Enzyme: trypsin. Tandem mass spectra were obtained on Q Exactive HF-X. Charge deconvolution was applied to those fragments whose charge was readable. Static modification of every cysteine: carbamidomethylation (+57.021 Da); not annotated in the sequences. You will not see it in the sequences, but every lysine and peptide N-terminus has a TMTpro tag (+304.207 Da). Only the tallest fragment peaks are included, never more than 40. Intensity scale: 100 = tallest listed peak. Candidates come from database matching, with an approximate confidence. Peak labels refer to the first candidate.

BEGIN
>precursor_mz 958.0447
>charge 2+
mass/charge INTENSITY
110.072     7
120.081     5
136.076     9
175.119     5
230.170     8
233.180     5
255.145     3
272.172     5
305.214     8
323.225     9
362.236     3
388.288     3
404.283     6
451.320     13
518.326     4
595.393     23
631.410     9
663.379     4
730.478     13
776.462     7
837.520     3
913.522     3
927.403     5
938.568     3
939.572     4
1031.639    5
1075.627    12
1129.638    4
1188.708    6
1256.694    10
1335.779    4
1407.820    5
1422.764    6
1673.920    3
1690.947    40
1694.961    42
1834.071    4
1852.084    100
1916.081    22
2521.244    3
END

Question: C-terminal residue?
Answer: Arginine (R).

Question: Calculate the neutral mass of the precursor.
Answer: Evaluating 2 × (m/z − 1.00728) gives 1914.075 Da.

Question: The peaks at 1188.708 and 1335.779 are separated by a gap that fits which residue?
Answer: The residue matching the gap of 147.071 is phenylalanine (F), residue mass 147.068.

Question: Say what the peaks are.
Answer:
y1+ +R: 175.119
y2+ +P: 272.172
y5+ +PLL: 595.393
y7+ +LE: 837.520
y8+ +T: 938.568
y9+ +H: 1075.627
y10+ +L: 1188.708
y11+ +F: 1335.779
b1+ +G: 362.236
y2-NH3+: 255.145
b4-CH4SO+: 663.379
b5-CH4SO+: 776.462
b6-CH4SO+: 913.522
b9-CH4SO+: 1256.694
H immonium: 110.072
F immonium: 120.081
tag ion: 305.214

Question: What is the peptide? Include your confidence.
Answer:
1) GM[Oxidation]AFLHTLEPLLPR - 0.98

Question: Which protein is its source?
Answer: Scaffold protein ILK (ILK, A0A9F2R9U8), residues 271 to 284.

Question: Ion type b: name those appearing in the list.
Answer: b1.

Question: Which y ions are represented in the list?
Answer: y1, y2, y5, y7, y8, y9, y10 and y11.